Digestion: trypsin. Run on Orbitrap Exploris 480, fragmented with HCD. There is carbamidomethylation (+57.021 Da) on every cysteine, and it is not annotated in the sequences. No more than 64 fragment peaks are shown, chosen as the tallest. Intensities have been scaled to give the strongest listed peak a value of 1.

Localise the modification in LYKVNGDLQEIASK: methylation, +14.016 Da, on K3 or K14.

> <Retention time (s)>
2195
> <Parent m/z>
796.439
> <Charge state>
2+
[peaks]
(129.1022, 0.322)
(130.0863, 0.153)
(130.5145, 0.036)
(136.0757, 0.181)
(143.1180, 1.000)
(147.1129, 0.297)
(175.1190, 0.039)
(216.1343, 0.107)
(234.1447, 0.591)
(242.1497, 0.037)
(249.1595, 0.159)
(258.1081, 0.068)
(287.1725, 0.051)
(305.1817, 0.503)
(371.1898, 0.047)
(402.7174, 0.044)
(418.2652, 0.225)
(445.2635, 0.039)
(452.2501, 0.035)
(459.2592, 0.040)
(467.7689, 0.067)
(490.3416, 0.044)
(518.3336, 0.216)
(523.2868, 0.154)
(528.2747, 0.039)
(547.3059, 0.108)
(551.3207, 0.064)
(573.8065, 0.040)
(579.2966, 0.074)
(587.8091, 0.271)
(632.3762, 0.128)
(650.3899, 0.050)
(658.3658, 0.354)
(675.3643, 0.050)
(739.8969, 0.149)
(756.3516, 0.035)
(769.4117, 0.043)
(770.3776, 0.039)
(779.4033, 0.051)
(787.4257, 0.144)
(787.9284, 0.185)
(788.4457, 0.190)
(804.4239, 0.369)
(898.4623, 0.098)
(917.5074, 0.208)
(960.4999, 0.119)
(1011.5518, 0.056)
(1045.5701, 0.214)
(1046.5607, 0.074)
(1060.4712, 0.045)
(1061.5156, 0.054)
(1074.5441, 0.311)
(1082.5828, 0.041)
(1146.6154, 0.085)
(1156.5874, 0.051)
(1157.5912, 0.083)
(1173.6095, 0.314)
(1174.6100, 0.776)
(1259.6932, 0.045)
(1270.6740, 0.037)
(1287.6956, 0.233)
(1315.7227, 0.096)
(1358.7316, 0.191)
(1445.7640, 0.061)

K3 is the modified position, so the peptide reads LYK(+14.02)VNGDLQEIASK. Fits K3, not K14: y2 at 234.1447, y3 at 305.1817 and b10 at 1174.6100.

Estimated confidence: fairly confident, 90%
Ions assigned: 1174.61 b10 | 234.14 y2 | 305.18 y3 | 804.42 b7 | 658.37 y12²⁺ | 129.10 y1-H2O | 1173.61 y11 | 1074.54 y10 | 147.11 y1 | 587.81 b10²⁺ | 1287.70 b11 | 418.27 y4 | 518.33 b4 | 1045.57 b9 | 917.51 b8 | 1358.73 b12 | 788.45 y7 | 787.93 precursor-NH3²⁺ | 136.08 immonium Y | 249.16 a2 | 523.29 b9²⁺ | 130.09 y1-NH3 | 739.90 y13²⁺ | 787.43 precursor-H2O²⁺ | 632.38 b5 | 960.50 y9 | 547.31 y5 | 216.13 y2-H2O | 1315.72 y12 | 1146.62 a10 | 1157.59 b10-NH3 | 579.30 b10-NH3²⁺ | 258.11 internal-QE | 1445.76 b13 | 287.17 y3-H2O | 675.36 y6 | 371.19 internal-LQE | 1259.69 a11 | 402.72 b7²⁺ | 490.34 a4 | 459.26 b8²⁺ | 242.15 internal-LQ | 1270.67 b11-NH3